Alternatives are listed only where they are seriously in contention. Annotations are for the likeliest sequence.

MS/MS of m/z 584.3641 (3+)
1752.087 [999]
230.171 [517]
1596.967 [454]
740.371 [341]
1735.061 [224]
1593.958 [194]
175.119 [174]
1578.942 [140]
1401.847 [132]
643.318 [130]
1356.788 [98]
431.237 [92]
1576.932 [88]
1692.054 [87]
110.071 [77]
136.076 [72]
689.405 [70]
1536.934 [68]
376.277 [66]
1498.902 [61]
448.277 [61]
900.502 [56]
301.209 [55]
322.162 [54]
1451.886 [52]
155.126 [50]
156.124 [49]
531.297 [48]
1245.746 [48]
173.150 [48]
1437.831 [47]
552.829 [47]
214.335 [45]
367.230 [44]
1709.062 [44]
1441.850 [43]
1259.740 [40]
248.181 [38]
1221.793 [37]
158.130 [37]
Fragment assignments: {"136.076": "immonium Y", "175.119": "y1+", "230.171": "cleaved tag", "301.209": "b1+", "531.297": "b3+"}
Putative peptide: (+229.16)-ATEYAPK(+229.16)K(+229.16)R (90%)
Modified residues: a TMT 6/10/11-plex tag on the N-terminus, a TMT 6/10/11-plex tag on K7 and a TMT 6/10/11-plex tag on K8 | Calculated mass: 1750.0710 Da | Mass error: -0.3 ppm | Bond coverage: 3 of 8 | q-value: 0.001 | From protein: Small ribosomal subunit protein mS31 (MRPS31, Q92665) | Residues: 139-147 | Species: Homo sapiens | Residues the ladder does not order: T2-E3, Y4-K8

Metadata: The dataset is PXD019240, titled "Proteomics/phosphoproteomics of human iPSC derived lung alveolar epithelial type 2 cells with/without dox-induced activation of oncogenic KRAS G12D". Organism of origin: Homo sapiens. Recorded for this sample: strain: iPSC line with NKX2-1 GFP and SFTPC tdTomato reporters; material: iPSC-derived alveolar epithelial type 2 cells; genotype: doxycycline-inducible KRAS G12D in AAVS1; extract: whole proteome; tmt mix: doxycycline vs vehicle. The enzyme used for digestion was trypsin. MS/MS acquired on Q Exactive HF-X. Fragment peaks have been charge-reduced to 1+ wherever their charge could be determined.